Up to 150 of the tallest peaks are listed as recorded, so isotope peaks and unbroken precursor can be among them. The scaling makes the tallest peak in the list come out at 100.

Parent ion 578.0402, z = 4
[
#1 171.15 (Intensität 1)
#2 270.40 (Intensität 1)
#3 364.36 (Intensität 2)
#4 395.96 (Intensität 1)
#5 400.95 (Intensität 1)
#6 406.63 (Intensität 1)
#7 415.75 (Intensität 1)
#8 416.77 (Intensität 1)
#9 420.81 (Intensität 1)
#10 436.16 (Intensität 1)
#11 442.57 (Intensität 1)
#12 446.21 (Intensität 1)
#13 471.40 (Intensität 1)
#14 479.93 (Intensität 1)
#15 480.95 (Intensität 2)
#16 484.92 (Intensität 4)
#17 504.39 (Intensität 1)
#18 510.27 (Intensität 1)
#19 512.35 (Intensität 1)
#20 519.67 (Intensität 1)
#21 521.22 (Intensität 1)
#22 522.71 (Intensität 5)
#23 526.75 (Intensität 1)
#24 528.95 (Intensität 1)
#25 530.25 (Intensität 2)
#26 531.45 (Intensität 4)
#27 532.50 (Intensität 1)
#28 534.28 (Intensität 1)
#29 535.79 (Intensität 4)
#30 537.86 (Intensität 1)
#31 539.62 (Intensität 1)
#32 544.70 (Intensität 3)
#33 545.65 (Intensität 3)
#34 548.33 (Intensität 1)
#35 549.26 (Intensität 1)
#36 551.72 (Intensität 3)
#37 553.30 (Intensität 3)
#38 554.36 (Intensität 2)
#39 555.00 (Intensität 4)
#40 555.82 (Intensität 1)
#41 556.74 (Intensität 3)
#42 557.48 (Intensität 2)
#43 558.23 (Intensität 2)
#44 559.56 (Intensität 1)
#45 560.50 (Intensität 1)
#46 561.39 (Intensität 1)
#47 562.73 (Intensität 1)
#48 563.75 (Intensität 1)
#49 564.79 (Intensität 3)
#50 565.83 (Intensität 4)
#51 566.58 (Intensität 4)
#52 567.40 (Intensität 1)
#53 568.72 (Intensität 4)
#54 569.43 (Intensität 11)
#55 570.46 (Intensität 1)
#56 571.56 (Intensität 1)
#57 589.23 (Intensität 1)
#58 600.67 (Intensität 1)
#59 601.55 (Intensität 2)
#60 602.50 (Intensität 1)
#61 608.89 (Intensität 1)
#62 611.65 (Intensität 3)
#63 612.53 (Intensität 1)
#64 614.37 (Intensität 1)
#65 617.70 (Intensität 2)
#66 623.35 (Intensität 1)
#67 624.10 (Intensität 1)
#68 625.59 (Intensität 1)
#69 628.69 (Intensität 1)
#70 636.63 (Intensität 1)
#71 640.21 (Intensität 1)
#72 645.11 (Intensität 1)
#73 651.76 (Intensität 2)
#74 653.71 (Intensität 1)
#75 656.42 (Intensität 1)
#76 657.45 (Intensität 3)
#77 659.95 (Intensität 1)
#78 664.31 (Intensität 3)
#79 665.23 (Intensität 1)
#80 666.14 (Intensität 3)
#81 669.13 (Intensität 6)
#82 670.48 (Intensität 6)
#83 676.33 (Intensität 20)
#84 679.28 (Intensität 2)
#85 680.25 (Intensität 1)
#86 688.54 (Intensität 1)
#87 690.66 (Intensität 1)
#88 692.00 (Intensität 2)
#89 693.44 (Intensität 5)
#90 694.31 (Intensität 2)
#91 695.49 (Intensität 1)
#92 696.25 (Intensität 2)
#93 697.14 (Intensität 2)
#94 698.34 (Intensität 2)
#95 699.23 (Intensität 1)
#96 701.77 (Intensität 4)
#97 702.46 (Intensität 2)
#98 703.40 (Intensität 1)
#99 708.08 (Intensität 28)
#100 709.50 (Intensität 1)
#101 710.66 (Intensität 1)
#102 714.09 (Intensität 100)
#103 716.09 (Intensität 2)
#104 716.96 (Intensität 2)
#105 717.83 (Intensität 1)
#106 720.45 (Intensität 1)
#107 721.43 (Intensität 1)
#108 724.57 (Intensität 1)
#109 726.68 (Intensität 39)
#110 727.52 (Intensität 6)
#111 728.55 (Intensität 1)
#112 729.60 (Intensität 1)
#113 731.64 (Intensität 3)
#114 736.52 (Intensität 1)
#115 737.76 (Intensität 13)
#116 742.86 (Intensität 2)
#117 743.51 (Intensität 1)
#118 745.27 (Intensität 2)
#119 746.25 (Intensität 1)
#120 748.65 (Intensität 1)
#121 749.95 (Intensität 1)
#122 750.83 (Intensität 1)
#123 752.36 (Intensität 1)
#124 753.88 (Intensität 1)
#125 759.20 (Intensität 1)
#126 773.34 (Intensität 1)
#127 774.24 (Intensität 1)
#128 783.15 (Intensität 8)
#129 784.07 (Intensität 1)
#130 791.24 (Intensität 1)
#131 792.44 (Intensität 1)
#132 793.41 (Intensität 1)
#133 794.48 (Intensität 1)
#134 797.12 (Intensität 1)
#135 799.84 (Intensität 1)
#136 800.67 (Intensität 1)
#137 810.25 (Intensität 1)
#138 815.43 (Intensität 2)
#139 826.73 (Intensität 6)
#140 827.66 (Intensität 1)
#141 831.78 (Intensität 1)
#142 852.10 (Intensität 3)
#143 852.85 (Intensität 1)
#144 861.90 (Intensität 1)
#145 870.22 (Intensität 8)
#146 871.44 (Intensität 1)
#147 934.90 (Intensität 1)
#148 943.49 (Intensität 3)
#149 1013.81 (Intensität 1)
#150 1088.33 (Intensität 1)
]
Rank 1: VAIGTESSIDDLTHWDVSHVK - 0.99
Modifications: none | Monoisotopic mass: 2308.1335 Da | Matched intensity: 53%
Assigned peaks:
535.79 → b11-H2O++
553.30 → b6-H2O+
569.43 → y5+
570.46 → y5+ isotope
601.55 → b12++
669.13 → y11++
676.33 → y18+++
708.08 → y19-H2O+++ or y19-NH3+++
714.09 → y19+++
726.68 → y12++
737.76 → y20+++
783.15 → y13++
870.22 → y15++ or y7+

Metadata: Species listed for the study: Bathymodiolus thermophilus and Bathymodiolus azoricus. Sample conditions: material: gill tissue. Protease used: trypsin. Fragment m/z values are accurate only to about 0.5.